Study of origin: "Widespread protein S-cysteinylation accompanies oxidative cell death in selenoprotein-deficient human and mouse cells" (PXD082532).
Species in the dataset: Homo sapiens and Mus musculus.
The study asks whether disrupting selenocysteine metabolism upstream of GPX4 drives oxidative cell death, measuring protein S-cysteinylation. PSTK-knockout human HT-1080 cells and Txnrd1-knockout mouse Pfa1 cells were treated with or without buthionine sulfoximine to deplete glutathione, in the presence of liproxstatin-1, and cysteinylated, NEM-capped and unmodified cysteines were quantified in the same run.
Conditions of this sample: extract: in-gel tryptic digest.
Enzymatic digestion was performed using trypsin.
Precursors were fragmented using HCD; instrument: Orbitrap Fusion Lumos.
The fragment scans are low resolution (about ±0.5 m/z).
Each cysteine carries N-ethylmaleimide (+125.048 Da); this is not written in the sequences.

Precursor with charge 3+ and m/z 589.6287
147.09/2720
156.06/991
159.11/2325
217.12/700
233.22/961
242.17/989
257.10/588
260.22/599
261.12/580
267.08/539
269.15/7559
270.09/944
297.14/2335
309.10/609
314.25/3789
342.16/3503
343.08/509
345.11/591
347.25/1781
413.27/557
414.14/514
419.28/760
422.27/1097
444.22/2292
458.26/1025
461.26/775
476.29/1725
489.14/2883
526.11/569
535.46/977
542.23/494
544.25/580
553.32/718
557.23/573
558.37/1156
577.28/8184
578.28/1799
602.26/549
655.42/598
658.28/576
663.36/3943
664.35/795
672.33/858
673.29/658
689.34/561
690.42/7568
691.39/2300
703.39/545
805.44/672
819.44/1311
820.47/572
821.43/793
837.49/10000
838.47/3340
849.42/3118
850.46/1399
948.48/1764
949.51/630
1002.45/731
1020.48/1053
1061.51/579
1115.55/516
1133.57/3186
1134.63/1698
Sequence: [+42.0106]-HEILQWVLQTDSQQ
Match confidence: likely
Not ruled out: none in contention
Precursor neutral mass: 1765.864 Da
Fragment assignments: y1 (147.09); imm(W) (159.11); y2-18 (257.10); b2 (309.10); y3-17 (345.11); b3 (422.27); y5 (578.28); b5 (663.36); b5+i (664.35); y6-17 (689.34); b11^2 (703.39); y7 (819.44); y7+i (820.47); a6 (821.43); b6 (849.42); b6+i (850.46); b7 (948.48); b7+i (949.51); b8 (1061.51)